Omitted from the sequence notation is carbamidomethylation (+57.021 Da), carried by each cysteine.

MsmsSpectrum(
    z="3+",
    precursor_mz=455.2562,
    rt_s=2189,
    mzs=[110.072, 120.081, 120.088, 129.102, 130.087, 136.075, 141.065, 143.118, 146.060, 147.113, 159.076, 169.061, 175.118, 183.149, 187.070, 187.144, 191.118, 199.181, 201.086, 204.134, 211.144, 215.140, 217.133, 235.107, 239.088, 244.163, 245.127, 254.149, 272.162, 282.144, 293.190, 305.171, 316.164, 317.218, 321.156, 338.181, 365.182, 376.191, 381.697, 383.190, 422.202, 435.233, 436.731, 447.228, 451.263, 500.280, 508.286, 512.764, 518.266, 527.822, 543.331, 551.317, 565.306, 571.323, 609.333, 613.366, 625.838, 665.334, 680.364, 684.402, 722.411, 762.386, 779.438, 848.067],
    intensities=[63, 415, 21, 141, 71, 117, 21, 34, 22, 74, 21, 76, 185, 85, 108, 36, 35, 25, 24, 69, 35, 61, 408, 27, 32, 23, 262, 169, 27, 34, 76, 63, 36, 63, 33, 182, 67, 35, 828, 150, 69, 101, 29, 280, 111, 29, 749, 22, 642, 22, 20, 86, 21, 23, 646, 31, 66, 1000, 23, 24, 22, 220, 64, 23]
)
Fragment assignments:
| m/z | ion |
|---|---|
| 175.118 | y1 +R |
| 376.191 | y3 +NS |
| 447.228 | y4 +A |
| 518.266 | y5 +A |
| 665.334 | y6 +F |
| 762.386 | y7 +P |
| 381.697 | y7 2+ |
| 143.118 | a1 |
| 217.133 | int(FP-CO) |
| 245.127 | int(FP) |
| 316.164 | int(PFA) |
| 120.081 | F immonium |
What it could be: {"(ac)-KVGKFPFAANSR": "45%", "KVGK(ac)FPFAANSR": "30%", "K(ac)VGKFPFAANSR": "5%"}
Protein match: Dihydrolipoyl dehydrogenase, mitochondrial (DLD, P09622)
Residues: 417-428

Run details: Organism of origin: Homo sapiens. Fragmentation | HCD.